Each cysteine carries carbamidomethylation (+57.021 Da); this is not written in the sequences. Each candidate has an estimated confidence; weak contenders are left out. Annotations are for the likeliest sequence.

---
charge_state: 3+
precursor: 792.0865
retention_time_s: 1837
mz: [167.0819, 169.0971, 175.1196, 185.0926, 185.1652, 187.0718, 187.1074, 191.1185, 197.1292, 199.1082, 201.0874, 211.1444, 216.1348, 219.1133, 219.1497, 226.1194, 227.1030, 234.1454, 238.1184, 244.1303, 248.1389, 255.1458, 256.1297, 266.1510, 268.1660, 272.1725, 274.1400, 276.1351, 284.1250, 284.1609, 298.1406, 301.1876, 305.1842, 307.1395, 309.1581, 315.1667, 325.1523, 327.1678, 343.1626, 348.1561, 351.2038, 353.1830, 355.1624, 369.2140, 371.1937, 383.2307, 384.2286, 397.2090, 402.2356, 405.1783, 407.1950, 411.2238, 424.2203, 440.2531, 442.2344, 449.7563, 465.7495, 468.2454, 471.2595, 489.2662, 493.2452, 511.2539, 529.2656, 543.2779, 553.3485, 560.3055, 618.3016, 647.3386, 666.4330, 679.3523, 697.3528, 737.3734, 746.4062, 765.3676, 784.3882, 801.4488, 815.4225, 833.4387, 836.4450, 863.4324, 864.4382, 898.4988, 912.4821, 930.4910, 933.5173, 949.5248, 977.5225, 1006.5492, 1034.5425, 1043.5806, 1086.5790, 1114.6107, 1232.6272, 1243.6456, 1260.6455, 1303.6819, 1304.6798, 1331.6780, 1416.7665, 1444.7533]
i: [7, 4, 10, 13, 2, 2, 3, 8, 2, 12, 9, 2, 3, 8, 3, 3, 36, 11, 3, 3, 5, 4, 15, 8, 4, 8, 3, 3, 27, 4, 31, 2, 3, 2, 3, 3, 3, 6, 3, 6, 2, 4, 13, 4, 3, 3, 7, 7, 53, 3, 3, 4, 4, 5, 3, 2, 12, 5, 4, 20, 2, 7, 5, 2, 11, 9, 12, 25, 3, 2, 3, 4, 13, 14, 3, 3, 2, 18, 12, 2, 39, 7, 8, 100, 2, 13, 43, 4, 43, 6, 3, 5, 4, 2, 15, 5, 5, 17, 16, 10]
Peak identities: 234.1454 (y2 +SK) | 305.1842 (y3 +A) | 402.2356 (y4 +P) | 560.3055 (y6 +AS) | 647.3386 (y7 +S) | 746.4062 (y8 +V) | 833.4387 (y9 +S) | 930.4910 (y10 +P) | 465.7495 (y10++) | 1043.5806 (y11 +L) | 1114.6107 (y12 +A) | 1243.6456 (y13 +E) | 618.3016 (b5) | 765.3676 (b6 +F) | 864.4382 (b7 +V) | 977.5225 (b8 +L) | 1034.5425 (b9 +G) | 1260.6455 (b11 +PE) | 1331.6780 (b12 +A) | 1444.7533 (b13 +L) | 216.1348 (y2-H2O) | 384.2286 (y4-H2O) | 471.2595 (y5-H2O) | 543.2779 (y6-NH3) | 315.1667 (y7-H2O++) | 815.4225 (y9-H2O) | 912.4821 (y10-H2O) | 737.3734 (a6) | 836.4450 (a7) | 949.5248 (a8) | 1006.5492 (a9) | 1303.6819 (a12) | 1416.7665 (a13) | 167.0819 (internal-PS-H2O) | 169.0971 (internal-PA) | 185.0926 (internal-PS) | 187.1074 (internal-SV) | 199.1082 (internal-PE-CO) | 201.0874 (internal-EA) | 211.1444 (internal-LP) | 227.1030 (internal-PE) | 238.1184 (internal-ASP-H2O) | 256.1297 (internal-ASP) | 266.1510 (internal-PSV-H2O) | 268.1660 (internal-LGP) | 274.1400 (internal-SVS) | 284.1250 (internal-GPE) | 284.1609 (internal-PSV) | 298.1406 (internal-PEA) | 327.1678 (internal-ASPA) | 343.1626 (internal-SASP) | 355.1624 (internal-GPEA) | 369.2140 (internal-ALPS) | 371.1937 (internal-PSVS) | 397.2090 (internal-LGPE) | 411.2238 (internal-PEAL) | 529.2656 (internal-PSVSAS) | 1304.6798 (a12 13C)
Peptide call: ARFNEFVLGPEALPSVSASPASK
Estimated probability: 99%
Modified residues: none; Chemical formula: C107H168N28O33; Calculated monoisotopic mass: 2373.2329 Da; Precursor error: +2.0 ppm; Explained intensity: 81%; Backbone bonds with an ion: 16 of 22; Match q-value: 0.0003; Protein: Lipoprotein (NITMOv2_3791, A0A0K2GGW7); Location: 118-140; Species: Nitrospira moscoviensis; Precursor neutral mass: 2373.238 Da

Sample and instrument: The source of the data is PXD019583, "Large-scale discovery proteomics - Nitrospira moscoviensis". Sample origin: Nitrospira moscoviensis. The sample: strain: M-1; genome: NZ_CP011801.1; material: cells; medium: NOB mineral salts medium with nitrite; setting: membrane bioreactor, steady state; extract: membrane protein fraction (DDM solubilised). Proteins were subjected to digestion with trypsin. The measurements were made on Q Exactive.